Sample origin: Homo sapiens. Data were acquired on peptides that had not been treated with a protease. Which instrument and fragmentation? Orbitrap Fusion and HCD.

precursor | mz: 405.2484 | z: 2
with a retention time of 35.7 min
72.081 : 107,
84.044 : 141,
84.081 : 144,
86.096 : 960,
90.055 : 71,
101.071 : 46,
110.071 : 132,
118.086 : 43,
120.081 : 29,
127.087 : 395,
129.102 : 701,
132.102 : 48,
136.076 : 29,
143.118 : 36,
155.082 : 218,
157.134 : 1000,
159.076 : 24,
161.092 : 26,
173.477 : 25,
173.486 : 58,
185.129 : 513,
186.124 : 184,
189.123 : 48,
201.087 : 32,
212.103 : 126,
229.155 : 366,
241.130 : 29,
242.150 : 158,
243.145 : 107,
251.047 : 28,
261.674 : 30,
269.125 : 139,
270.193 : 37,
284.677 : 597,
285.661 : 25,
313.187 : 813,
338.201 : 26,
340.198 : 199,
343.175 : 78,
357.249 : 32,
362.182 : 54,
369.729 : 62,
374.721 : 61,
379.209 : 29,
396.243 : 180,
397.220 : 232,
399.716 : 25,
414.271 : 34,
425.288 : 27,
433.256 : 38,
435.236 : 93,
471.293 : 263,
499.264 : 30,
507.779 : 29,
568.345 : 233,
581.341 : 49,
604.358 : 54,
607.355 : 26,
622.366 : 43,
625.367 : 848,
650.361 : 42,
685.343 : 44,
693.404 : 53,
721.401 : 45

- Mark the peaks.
  y1: 132.102
y2: 229.155
y3: 357.249
y4: 414.271
y5: 471.293
y6: 568.345
y6^2: 284.677
y7: 625.367
y7^2: 313.187
y8^2: 369.729
b2: 185.129
b3: 242.150
b7: 581.341
b6-H2O: 435.236
a2: 157.134
precursor-H2O^2: 396.243
int(GP-CO): 127.087
int(GP): 155.082
int(GK): 186.124
int(GPG): 212.103
int(GGK): 243.145
int(GPGG): 269.125
int(PGGK): 340.198
K-NH3 immonium: 84.081
L/I immonium: 86.096

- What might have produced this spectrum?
  ALGPGGKPL - 0.99